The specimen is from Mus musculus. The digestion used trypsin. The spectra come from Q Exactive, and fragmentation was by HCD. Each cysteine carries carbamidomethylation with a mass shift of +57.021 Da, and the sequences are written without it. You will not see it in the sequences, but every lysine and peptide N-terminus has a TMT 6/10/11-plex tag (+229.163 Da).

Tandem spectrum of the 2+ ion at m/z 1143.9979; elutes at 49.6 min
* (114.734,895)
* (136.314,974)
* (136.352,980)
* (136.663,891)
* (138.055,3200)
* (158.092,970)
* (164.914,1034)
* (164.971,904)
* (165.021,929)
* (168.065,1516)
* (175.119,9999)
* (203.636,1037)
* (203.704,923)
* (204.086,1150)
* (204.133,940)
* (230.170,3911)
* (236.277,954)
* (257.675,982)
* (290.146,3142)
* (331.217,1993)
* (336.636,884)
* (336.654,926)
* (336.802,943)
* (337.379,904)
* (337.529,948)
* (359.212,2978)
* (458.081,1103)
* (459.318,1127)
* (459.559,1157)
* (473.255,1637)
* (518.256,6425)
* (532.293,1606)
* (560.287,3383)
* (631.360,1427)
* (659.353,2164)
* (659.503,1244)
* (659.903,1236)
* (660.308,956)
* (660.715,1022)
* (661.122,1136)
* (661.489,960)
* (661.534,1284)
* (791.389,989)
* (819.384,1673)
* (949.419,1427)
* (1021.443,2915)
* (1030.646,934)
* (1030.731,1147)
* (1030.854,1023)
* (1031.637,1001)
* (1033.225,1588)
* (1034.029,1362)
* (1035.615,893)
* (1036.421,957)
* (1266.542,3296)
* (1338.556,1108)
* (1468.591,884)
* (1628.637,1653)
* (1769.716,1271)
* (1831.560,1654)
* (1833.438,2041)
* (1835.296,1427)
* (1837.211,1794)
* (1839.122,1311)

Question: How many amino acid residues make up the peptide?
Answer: Residues: 19.

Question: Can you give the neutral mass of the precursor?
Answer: A neutral mass of 2285.981 Da follows from (m/z − 1.00728) × 2.

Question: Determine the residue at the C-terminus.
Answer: Arginine, written R.

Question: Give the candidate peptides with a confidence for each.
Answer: ENSVCSDTSESSAADVEDR [high]

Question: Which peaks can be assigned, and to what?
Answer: 158.092 = y1-NH3; 175.119 = y1; 230.170 = whole tag; 290.146 = y2; 331.217 = a1; 359.212 = b1; 473.255 = b2; 518.256 = y4; 532.293 = a3; 560.287 = b3; 631.360 = a4; 659.353 = b4; 791.389 = a5; 819.384 = b5; 949.419 = y9; 1021.443 = b7; 1266.542 = y12; 1338.556 = b10; 1468.591 = y14; 1628.637 = y15; 1769.716 = b15

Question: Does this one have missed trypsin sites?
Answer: No, none.

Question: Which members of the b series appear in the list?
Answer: b1, b2, b3, b4, b5, b7, b10 and b15.